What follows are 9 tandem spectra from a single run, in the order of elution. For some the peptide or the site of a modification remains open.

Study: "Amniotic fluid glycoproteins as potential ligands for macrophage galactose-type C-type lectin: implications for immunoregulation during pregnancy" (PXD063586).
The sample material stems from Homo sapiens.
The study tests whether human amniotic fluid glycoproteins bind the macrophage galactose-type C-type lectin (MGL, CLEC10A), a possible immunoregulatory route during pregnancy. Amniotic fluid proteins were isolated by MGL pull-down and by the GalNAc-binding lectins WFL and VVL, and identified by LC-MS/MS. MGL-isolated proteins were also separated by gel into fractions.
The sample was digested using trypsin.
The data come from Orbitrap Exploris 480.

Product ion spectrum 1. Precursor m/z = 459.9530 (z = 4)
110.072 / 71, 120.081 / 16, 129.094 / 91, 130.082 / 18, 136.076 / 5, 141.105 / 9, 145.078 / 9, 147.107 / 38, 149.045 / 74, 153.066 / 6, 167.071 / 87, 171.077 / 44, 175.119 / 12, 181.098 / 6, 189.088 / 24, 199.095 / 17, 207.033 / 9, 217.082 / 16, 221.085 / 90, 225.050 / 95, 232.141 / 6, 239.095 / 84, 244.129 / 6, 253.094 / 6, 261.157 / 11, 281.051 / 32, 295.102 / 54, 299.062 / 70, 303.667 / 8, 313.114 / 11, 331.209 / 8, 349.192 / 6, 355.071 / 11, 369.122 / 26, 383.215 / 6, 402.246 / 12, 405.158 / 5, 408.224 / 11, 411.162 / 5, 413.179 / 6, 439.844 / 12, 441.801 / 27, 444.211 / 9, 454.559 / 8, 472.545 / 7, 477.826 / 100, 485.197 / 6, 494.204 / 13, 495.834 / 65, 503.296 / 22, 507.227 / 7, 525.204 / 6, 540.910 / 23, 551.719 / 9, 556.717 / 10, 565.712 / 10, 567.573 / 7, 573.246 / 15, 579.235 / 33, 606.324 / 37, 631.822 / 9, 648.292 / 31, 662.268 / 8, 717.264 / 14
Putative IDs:
* TDTSHHDQDH(cam)PTFNK 0.25
* TDTSHH(cam)DQDHPTFNK 0.25
* TDTSHHD(cam)QDHPTFNK 0.05
* TDTSHHDQD(cam)HPTFNK 0.05
Too few site-determining ions to place the modification firmly.
Peak identities for the first candidate: 110.072 imm. H; 120.081 imm. F; 189.088 a2; 217.082 b2; 244.129 y2-NH3; 261.157 y2; 303.667 y5++; 405.158 b4; 408.224 y3; 411.162 b10+++; 507.227 y12+++; 540.910 y13+++; 606.324 y5; 648.292 y10++

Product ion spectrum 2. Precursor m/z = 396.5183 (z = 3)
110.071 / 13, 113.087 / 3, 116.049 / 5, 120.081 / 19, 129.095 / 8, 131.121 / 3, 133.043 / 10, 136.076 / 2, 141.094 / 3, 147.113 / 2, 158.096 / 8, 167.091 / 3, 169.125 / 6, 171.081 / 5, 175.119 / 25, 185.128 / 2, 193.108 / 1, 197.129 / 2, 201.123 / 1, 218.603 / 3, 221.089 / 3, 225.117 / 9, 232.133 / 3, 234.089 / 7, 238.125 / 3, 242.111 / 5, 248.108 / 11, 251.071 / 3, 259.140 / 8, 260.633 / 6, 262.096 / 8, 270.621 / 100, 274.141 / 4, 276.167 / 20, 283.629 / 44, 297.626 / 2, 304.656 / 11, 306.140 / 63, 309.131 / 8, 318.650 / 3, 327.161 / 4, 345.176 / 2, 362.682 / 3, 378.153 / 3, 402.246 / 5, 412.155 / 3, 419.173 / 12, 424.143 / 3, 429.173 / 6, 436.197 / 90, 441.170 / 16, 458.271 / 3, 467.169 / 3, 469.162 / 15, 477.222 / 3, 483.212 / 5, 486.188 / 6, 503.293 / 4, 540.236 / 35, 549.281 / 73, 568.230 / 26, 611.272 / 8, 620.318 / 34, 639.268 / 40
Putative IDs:
* GGH(cam)C(cam)VALC(cam)TR 0.45
* (cam)-GGHC(cam)VALC(cam)TR 0.25
Too few site-determining ions to place the modification firmly.
Peak identities for the first candidate: 110.071 imm. H; 133.043 imm. C(cam); 175.119 y1; 185.128 internal AL; 218.603 y3++; 259.140 y2-NH3; 276.167 y2; 309.131 b3; 419.173 y3-NH3; 436.197 y3; 441.170 a4; 469.162 b4; 540.236 a5; 549.281 y4; 568.230 b5; 611.272 a6; 620.318 y5; 639.268 b6

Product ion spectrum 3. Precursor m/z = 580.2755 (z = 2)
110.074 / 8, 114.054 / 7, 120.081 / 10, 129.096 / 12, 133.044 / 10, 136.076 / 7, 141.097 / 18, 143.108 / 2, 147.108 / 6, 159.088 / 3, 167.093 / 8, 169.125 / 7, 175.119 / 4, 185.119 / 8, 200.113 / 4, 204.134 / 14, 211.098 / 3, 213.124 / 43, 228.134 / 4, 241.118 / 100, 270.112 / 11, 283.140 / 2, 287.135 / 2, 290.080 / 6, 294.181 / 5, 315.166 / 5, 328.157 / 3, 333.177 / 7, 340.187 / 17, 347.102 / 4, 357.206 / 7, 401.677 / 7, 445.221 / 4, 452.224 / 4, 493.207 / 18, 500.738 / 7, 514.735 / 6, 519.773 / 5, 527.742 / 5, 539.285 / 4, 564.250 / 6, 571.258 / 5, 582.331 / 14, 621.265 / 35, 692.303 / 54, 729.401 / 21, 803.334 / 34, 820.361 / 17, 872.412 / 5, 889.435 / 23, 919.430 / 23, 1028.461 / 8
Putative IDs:
* (+26)-VDVQAGAC(cam)EGK 0.85
Share of listed intensity explained: 62% | Residues whose order the peaks leave open: V1-D2, G10-K11
Peak identities: 133.044 imm. C(cam); 204.134 y2; 213.124 a2; 228.134 internal VQ; 241.118 b2; 290.080 internal C(cam)E; 315.166 y3-H2O; 333.177 y3; 340.187 b3; 347.102 internal C(cam)EG; 401.677 y8-H2O++; 493.207 y4; 539.285 b5; 564.250 y5; 621.265 y6; 692.303 y7; 803.334 y8-NH3; 820.361 y8; 919.430 y9

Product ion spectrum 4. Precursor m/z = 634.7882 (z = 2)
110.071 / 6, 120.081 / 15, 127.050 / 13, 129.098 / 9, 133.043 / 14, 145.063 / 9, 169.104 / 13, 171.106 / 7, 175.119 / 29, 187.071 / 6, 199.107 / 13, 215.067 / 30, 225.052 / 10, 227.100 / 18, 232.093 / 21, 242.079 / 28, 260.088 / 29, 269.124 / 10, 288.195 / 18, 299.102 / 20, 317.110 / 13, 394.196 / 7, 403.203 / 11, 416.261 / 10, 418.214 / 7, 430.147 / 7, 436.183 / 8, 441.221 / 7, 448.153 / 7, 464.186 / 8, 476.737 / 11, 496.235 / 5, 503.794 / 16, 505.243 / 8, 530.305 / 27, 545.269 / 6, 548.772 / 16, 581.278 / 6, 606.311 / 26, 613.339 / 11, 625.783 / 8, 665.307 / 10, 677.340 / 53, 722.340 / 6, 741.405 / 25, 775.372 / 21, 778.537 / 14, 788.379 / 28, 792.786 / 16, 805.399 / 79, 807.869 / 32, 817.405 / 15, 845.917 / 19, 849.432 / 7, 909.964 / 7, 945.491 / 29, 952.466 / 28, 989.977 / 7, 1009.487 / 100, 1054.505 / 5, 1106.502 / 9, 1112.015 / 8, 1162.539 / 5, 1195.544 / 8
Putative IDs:
* (cam)-DSGFQM(ox)NQLR 0.60
* D(cam)SGFQM(ox)NQLR 0.10
Too few site-determining ions to place the modification firmly.
Peak identities for the first candidate: 120.081 imm. F; 145.063 a1; 175.119 y1; 232.093 a2; 242.079 b2-H2O; 260.088 b2; 299.102 b3-H2O; 317.110 b3; 403.203 y6++; 416.261 y3; 476.737 y7++; 505.243 y8++; 530.305 y4; 613.339 y5-CH4SO; 625.783 prec-H2O++; 677.340 y5; 741.405 y6-CH4SO; 788.379 y6-NH3; 805.399 y6; 945.491 y8-CH4SO; 952.466 y7; 1009.487 y8

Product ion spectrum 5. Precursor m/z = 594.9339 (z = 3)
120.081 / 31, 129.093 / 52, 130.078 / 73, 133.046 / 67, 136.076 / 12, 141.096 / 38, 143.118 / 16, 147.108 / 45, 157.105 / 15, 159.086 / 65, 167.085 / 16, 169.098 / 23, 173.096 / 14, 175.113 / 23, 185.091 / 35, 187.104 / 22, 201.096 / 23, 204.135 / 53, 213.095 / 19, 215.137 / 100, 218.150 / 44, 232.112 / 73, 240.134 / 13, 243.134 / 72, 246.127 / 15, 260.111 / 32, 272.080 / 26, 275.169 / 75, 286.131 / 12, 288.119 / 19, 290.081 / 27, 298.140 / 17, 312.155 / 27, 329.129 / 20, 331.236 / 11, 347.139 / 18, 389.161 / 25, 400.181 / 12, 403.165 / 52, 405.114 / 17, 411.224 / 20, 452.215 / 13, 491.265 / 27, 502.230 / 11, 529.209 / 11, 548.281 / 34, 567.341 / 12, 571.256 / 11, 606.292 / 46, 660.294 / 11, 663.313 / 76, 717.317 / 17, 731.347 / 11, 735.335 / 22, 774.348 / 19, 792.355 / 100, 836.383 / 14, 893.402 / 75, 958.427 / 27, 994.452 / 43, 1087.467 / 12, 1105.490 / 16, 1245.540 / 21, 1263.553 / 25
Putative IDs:
* IEC(cam)VSAETTEDC(cam)IAK(cam) 0.35
* IEC(cam)VSAETTE(cam)DC(cam)IAK 0.25
* IEC(cam)VSAETTED(cam)C(cam)IAK 0.15
Too few site-determining ions to place the modification firmly.
Peak identities for the first candidate: 204.135 y1; 215.137 a2; 243.134 b2; 275.169 y2; 288.119 internal SAE; 329.129 internal C(cam)VS-H2O; 347.139 internal C(cam)VS; 403.165 b3; 502.230 b4; 548.281 y4; 571.256 b5-H2O; 663.313 y5; 774.348 y6-H2O; 792.355 y6; 893.402 y7; 994.452 y8; 1105.490 y9-H2O; 1263.553 y11-H2O

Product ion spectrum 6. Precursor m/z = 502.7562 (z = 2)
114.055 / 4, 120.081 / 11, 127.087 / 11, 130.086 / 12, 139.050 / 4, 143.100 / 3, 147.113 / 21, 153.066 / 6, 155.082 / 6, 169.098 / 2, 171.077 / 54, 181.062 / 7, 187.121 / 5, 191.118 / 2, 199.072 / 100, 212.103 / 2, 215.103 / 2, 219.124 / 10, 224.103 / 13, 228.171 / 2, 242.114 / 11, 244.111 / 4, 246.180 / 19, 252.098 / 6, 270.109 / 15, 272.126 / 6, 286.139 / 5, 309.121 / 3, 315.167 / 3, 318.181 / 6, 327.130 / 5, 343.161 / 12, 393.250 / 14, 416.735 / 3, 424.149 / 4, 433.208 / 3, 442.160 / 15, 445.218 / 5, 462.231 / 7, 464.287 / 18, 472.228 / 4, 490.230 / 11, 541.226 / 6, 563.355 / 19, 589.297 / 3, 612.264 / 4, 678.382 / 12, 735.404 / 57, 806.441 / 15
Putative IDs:
* (+26)-DGAGDVAFVK 0.85
Share of listed intensity explained: 82% | Protein match: Serotransferrin (TF, P02787) | Organism: Homo sapiens | Residues whose order the peaks leave open: D1-G2
Peak identities: 114.055 a1; 120.081 imm. F; 130.086 y1-NH3; 147.113 y1; 171.077 a2; 181.062 b2-H2O; 199.072 b2; 215.103 internal DV; 228.171 y2-H2O; 242.114 a3; 246.180 y2; 252.098 b3-H2O; 270.109 b3; 272.126 internal GDV; 286.139 internal DVA; 309.121 b4-H2O; 318.181 internal VAF; 327.130 b4; 343.161 internal AGDV; 393.250 y3; 424.149 b5-H2O; 433.208 internal DVAF; 442.160 b5; 464.287 y4; 541.226 b6; 563.355 y5; 612.264 b7; 678.382 y6; 735.404 y7; 806.441 y8

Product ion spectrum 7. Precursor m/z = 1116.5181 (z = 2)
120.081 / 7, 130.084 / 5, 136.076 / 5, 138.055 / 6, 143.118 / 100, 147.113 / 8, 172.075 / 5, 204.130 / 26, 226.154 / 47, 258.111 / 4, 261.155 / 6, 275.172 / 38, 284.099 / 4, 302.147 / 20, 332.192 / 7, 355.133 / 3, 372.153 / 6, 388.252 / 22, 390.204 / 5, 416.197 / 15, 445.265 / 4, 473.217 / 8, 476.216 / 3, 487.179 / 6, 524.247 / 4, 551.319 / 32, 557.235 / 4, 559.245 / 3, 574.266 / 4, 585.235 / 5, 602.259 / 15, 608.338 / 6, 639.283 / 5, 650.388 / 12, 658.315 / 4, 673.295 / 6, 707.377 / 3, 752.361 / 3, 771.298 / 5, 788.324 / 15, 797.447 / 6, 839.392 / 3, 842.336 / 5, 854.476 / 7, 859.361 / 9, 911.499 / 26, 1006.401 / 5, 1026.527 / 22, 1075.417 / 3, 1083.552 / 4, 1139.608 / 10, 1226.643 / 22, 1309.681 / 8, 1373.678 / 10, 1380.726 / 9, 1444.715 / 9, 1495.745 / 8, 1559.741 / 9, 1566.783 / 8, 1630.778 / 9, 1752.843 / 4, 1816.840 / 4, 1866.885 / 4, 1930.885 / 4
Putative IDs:
* (cam)-IMNGEADAM(ox)SLDGGFVYIAGK 0.35
* IM(cam)NGEADAM(ox)SLDGGFVYIAGK 0.35
Too few site-determining ions to place the modification firmly.
Peak identities for the first candidate: 120.081 imm. F; 130.084 y1-NH3; 136.076 imm. Y; 143.118 a1; 147.113 y1; 275.172 y3; 372.153 internal NGEA; 388.252 y4; 416.197 b3; 473.217 b4; 551.319 y5; 574.266 a5; 585.235 b5-NH3; 602.259 b5; 650.388 y6; 673.295 b6; 771.298 b7-NH3; 788.324 b7; 842.336 b8-NH3; 854.476 y8; 859.361 b8; 911.499 y9; 1006.401 b9; 1026.527 y10; 1075.417 b10-H2O; 1139.608 y11; 1226.643 y12; 1309.681 y13-CH4SO; 1373.678 y13; 1444.715 y14; 1495.745 y15-CH4SO; 1559.741 y15; 1566.783 y16-CH4SO; 1630.778 y16; 1752.843 y18-CH4SO; 1816.840 y18; 1866.885 y19-CH4SO; 1930.885 y19

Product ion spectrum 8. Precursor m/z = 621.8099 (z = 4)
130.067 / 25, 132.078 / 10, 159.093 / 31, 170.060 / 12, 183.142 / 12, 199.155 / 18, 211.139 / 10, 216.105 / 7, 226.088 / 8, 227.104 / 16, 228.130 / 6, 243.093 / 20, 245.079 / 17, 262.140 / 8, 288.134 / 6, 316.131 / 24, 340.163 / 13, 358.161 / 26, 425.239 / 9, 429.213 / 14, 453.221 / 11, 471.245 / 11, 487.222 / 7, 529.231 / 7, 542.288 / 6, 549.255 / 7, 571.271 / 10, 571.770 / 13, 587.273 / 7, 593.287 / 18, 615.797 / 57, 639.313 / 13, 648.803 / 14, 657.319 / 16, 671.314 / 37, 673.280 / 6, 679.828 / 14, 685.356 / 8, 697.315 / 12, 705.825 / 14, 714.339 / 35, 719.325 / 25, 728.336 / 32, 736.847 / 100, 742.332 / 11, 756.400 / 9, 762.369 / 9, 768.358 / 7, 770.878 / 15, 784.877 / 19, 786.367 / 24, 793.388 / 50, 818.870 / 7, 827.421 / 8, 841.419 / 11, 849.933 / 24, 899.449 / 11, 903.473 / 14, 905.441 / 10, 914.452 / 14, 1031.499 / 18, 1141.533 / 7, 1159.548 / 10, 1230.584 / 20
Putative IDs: no peptide assigned

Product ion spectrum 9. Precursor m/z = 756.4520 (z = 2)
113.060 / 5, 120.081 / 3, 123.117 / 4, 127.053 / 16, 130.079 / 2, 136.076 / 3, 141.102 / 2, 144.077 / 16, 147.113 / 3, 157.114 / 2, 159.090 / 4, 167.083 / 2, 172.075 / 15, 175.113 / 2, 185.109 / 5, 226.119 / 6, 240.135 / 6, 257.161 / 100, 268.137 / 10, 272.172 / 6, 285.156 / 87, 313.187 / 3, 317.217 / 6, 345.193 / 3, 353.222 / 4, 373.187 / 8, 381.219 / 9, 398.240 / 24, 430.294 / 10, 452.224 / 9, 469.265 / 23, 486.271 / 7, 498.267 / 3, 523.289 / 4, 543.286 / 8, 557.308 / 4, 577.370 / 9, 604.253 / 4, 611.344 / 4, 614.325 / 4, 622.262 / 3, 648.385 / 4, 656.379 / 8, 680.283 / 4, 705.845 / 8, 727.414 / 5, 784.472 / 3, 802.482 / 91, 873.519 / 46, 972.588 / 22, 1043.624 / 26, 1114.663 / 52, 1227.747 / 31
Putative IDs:
* (cam)-NLIAAVAPGAFLGLK 0.65
Peak identities: 120.081 imm. F; 144.077 a1; 147.113 y1; 226.119 internal APG; 257.161 a2; 285.156 b2; 313.187 internal AAVA; 317.217 y3; 353.222 y7++; 373.187 internal PGAF; 398.240 b3; 486.271 internal PGAFL; 523.289 b5-NH3; 577.370 y5; 802.482 y8; 873.519 y9; 972.588 y10; 1043.624 y11; 1114.663 y12; 1227.747 y13